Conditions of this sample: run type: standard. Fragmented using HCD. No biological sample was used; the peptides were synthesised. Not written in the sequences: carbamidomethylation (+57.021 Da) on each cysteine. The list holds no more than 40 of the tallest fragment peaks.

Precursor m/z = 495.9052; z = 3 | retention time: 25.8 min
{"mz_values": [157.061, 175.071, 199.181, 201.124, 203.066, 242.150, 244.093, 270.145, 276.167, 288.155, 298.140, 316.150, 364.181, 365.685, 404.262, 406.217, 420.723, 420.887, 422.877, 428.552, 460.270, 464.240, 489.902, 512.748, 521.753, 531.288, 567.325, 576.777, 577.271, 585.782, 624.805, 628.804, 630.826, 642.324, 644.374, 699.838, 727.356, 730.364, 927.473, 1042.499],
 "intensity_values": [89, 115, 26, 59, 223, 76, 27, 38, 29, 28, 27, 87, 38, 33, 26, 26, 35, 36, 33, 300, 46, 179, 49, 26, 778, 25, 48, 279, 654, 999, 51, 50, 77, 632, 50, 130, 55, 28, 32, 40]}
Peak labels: 276.167 is y2, 404.262 is y3, 567.325 is y4, 727.356 is y5, 364.181 is y5^2+, 420.723 is y6^2+, 927.473 is y7, 464.240 is y7^2+, 1042.499 is y8, 521.753 is y8^2+, 585.782 is y9^2+, 642.324 is y10^2+, 428.552 is y10^3+, 699.838 is y11^2+, 203.066 is b2, 316.150 is b3, 512.748 is y8-H2O^2+, 576.777 is y9-H2O^2+, 577.271 is y9-NH3^2+, 298.140 is b3-H2O, 175.071 is a2, 288.155 is a3, 489.902 is p-H2O^3+, 201.124 is internal SL, 242.150 is internal IQ, 244.093 is internal QD
Peptide: SDIQDSLCYKTR (confident)
Modifications: only the fixed ones
Calculated mass: 1484.6929 Da
Intensity explained: 89%
Bonds covered: 10 of 11
Observed mass: 1484.694 Da